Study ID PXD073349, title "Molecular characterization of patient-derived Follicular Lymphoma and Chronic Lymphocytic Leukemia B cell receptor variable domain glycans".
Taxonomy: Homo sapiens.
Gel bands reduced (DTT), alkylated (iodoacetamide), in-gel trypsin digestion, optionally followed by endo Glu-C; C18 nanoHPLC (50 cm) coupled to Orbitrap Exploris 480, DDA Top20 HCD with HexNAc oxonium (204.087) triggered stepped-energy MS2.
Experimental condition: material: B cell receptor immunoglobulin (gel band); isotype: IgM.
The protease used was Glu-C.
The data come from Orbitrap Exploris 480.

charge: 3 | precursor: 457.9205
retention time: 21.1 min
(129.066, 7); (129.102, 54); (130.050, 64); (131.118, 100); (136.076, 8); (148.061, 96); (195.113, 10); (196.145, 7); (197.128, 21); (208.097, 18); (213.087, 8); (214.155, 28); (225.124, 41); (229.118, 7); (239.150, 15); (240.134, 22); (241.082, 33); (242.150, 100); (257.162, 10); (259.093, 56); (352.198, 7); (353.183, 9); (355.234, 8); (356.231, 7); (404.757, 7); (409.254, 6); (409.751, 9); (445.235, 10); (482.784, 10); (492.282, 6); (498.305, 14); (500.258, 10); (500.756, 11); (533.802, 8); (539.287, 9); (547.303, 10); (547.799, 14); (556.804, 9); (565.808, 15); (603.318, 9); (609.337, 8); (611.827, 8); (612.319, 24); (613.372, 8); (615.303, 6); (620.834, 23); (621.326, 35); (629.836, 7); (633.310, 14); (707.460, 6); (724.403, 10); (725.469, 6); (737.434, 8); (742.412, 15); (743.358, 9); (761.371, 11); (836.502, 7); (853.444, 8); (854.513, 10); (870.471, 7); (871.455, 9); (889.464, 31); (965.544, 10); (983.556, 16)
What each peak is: 148.061: y1; 633.310: y5; 761.371: y6; 889.464: y7; 445.235: y7 2+; 565.808: y9 2+; 629.836: y10 2+; 242.150: b2; 355.234: b3; 130.050: y1-H2O; 259.093: y2-H2O; 615.303: y5-H2O; 743.358: y6-H2O; 871.455: y7-H2O; 500.258: y8-H2O 2+; 500.756: y8-NH3 2+; 556.804: y9-H2O 2+; 620.834: y10-H2O 2+; 621.326: y10-NH3 2+; 225.124: b2-NH3; 214.155: a2; 229.118: int. VE; 257.162: int. QK; 356.231: int. QKV; 498.305: int. QLQK
Match: LQLQKQKVEEE
Probability: 0.99
Chemical formula: C59H102N16O21
Matched intensity: 53%
Bonds covered: 7 of 10
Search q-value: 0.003
Source protein: Desmoplakin (DSP, P15924)
Measured neutral mass: 1370.740 Da
Order not shown by the fragments: K7-E10